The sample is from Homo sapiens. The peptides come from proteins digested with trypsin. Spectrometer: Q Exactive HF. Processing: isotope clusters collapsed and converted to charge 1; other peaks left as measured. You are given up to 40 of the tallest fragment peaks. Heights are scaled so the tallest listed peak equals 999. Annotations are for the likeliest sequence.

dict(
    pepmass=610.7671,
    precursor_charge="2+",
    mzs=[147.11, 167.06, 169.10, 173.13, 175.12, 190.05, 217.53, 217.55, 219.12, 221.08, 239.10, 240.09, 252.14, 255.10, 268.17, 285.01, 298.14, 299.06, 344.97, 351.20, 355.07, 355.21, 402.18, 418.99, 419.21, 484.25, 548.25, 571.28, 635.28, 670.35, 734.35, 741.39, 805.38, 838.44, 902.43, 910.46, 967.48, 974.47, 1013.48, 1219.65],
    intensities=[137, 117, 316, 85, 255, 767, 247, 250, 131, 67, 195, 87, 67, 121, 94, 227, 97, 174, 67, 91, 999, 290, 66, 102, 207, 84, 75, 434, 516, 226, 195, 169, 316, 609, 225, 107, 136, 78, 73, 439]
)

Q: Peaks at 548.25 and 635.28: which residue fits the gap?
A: Subtraction gives 87.03, which matches the residue mass of serine (S) (87.03).

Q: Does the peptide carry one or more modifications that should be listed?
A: Modified: yes (acetylation on the N-terminus, oxidation on M1 and oxidation on M9).

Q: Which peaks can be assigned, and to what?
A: 175.12 -> y1; 419.21 -> y3; 548.25 -> y4; 635.28 -> y5; 734.35 -> y6; 805.38 -> y7; 902.43 -> y8; 190.05 -> b1; 355.21 -> y3-CH4SO; 402.18 -> y3-NH3; 484.25 -> y4-CH4SO; 571.28 -> y5-CH4SO; 670.35 -> y6-CH4SO; 741.39 -> y7-CH4SO; 838.44 -> y8-CH4SO; 967.48 -> y9-CH4SO; 1013.48 -> y9-H2O; 255.10 -> b2-CH4SO; 268.17 -> int PAV; 298.14 -> int EPA

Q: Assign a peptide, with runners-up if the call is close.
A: [Acetyl]-M[Oxidation]EPAVSEPM[Oxidation]R
Conf.: 0.99

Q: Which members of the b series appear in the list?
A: b1.

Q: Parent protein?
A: Sterol-4-alpha-carboxylate 3-dehydrogenase, decarboxylating (NSDHL, Q15738), residues 1 to 10.

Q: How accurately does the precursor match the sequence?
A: Calculated m/z 610.7679 implies an error of -1.4 ppm.

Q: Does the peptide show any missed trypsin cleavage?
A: There are none.